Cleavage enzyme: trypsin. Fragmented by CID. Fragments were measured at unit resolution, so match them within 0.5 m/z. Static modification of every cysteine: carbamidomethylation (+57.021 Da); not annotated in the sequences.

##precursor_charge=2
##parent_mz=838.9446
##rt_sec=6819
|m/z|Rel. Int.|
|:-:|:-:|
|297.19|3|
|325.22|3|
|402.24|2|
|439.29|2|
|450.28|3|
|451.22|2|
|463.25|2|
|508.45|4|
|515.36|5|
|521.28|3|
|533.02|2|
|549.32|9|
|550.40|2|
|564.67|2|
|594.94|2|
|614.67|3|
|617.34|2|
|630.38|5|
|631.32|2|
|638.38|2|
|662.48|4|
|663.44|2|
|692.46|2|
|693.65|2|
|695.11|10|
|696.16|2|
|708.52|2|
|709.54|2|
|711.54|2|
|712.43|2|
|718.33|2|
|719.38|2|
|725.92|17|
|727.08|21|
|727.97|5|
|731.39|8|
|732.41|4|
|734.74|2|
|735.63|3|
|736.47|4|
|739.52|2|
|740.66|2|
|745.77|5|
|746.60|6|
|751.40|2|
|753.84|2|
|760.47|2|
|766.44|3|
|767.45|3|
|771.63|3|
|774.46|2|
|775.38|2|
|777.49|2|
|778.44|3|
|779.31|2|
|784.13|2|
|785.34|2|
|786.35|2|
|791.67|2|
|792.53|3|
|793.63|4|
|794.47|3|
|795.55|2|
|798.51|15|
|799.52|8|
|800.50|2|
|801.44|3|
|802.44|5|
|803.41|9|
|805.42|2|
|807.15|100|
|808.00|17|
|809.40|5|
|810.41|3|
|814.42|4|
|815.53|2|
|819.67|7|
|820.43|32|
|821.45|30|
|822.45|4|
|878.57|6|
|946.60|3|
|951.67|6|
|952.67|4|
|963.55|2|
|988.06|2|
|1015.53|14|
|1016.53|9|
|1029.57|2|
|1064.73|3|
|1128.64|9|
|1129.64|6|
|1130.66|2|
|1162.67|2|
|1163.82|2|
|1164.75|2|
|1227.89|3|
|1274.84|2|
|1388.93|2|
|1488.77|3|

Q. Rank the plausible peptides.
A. [Gln->pyro-Glu]-QLPQVLHM[Oxidation]SELLNR, probability 99%

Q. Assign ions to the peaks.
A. [(402.24, "y3"), (450.28, "b4"), (515.36, "y4"), (521.28, "a5"), (549.32, "b5"), (550.40, "b5 M+1"), (662.48, "b6"), (663.44, "b6 M+1"), (695.11, "b12++"), (727.08, "y12++"), (731.39, "y6"), (732.41, "y6 M+1"), (799.52, "b7"), (800.50, "b7 M+1"), (878.57, "y7"), (946.60, "b8"), (1015.53, "y8"), (1128.64, "y9"), (1129.64, "y9 M+1"), (1162.67, "b10")]

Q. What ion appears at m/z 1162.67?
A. The identity of the m/z 1162.67 peak is b10: the first 10 residues (QLPQVLHMSE), charge 1+.